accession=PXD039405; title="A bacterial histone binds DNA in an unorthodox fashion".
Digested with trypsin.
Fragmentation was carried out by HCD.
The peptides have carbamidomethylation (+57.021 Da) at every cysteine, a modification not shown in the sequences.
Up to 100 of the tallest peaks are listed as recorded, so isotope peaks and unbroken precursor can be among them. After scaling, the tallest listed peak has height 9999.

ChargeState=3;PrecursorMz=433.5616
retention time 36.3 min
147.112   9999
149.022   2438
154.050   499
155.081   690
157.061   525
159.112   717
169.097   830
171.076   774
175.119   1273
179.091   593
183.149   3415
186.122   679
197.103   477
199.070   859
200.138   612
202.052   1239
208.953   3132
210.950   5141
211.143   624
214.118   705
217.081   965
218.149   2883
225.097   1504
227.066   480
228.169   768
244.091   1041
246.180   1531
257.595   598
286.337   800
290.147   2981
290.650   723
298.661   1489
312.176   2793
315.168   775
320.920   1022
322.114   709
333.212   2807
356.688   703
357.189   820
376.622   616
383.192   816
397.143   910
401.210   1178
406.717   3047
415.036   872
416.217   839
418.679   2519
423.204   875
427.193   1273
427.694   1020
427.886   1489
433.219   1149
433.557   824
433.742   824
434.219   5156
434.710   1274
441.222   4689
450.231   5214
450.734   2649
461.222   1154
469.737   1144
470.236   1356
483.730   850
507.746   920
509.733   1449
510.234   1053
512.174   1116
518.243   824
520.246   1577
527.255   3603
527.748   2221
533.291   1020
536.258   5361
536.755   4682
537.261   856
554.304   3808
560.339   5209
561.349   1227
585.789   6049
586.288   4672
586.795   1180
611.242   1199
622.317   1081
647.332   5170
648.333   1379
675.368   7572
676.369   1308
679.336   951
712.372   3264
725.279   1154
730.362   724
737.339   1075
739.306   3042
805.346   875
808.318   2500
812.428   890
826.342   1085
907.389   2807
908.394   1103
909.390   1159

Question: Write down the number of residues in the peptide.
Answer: Number of residues: 13.

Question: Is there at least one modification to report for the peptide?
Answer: Yes, it has deamidation on N7.

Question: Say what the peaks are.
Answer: 147.112: y1, 197.103: int(SH-CO), 211.143: b2-NH3, 225.097: int(SH), 228.169: b2, 246.180: y2, 315.168: int(GGIS), 333.212: y3, 383.192: b4-NH3, 397.143: int(GDSH), 406.717: y8²⁺, 418.679: b9-NH3²⁺, 427.193: b9²⁺, 427.694: b9²⁺ iso1, 427.886: parent-NH3³⁺, 441.222: y9-H2O²⁺, 450.231: y9²⁺, 450.734: y9²⁺ iso1, 483.730: b10²⁺, 507.746: y10²⁺, 518.243: b11-H2O²⁺, 527.255: b11²⁺, 527.748: y11-NH3²⁺, 536.258: y11²⁺, 536.755: y11²⁺ iso1, 537.261: y11²⁺ iso2, 560.339: y6, 585.789: y12²⁺, 586.288: y12²⁺ iso1, 586.795: y12²⁺ iso2, 675.368: y7, 676.369: y7 iso1, 812.428: y8

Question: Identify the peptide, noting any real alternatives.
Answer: KVGDSHN(deam)GGISVK
Probability correct: 99%
Next best: none